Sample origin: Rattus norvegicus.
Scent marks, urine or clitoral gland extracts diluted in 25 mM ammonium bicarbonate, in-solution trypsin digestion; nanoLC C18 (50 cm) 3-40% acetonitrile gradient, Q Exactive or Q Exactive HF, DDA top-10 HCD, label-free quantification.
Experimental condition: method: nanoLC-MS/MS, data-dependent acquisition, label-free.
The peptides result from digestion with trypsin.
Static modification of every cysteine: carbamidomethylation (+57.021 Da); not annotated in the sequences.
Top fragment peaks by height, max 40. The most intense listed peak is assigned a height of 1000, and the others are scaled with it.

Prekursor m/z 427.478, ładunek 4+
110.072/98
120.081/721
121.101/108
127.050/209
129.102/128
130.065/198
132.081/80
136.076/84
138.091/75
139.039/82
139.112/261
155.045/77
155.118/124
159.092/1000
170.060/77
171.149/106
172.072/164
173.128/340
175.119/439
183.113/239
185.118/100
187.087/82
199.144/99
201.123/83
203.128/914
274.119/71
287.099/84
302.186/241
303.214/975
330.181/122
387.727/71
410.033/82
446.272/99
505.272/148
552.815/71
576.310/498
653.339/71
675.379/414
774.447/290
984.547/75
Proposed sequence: LNGDWFSIVVASDKR - probable
Chemical formula: C77H119N21O23 | Matched intensity: 62% | Precursor neutral mass: 1705.883 Da
Fragment matches: [(120.081, "Imm-F"), (159.092, "Imm-W"), (171.149, "int(VV-28)"), (172.072, "int(NG)"), (173.128, "int(SI-28)"), (175.119, "y1"), (183.113, "int(SI-18)"), (199.144, "int(VV)"), (201.123, "int(SI)"), (287.099, "int(NGD)"), (303.214, "y2"), (387.727, "y7^2+"), (505.272, "y4"), (576.310, "y5"), (675.379, "y6"), (774.447, "y7")]